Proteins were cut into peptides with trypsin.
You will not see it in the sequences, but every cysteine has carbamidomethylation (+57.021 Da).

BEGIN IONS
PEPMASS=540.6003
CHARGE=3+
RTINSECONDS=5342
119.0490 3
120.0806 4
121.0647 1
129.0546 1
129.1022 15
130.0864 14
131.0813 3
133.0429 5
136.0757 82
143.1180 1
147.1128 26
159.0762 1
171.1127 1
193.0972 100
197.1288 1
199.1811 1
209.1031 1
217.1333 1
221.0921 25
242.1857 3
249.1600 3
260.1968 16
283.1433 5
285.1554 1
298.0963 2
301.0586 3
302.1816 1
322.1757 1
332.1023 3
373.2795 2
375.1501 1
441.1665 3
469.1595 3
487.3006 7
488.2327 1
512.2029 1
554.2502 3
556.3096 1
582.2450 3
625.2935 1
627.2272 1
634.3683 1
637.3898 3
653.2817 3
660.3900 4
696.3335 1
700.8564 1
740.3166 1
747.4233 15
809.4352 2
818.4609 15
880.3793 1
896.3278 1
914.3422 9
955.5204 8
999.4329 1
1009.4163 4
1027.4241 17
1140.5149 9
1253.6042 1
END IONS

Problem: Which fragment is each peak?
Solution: {"y1 +K": 147.1128, "y2 +I": 260.1968, "y3 +I": 373.2795, "y6 +GTE": 660.3900, "y7 +S": 747.4233, "y8 +A": 818.4609, "y9 +H": 955.5204, "b2 +GY": 221.0921, "y1-H2O": 129.1022, "y1-NH3": 130.0864, "y2-H2O": 242.1857, "a2": 193.0972, "AS-CO internal": 131.0813, "LG-CO internal": 143.1180, "AS internal": 159.0762, "LG internal": 171.1127, "HA internal": 209.1031, "LGN internal": 285.1554, "CH internal": 298.0963, "GNC internal": 332.1023, "SGTE internal": 375.1501, "GNCH internal": 469.1595, "imm(C(cam))": 133.0429, "imm(Y)": 136.0757}

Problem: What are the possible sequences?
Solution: GYLGNCHASGTEIIK
ID confidence: 0.99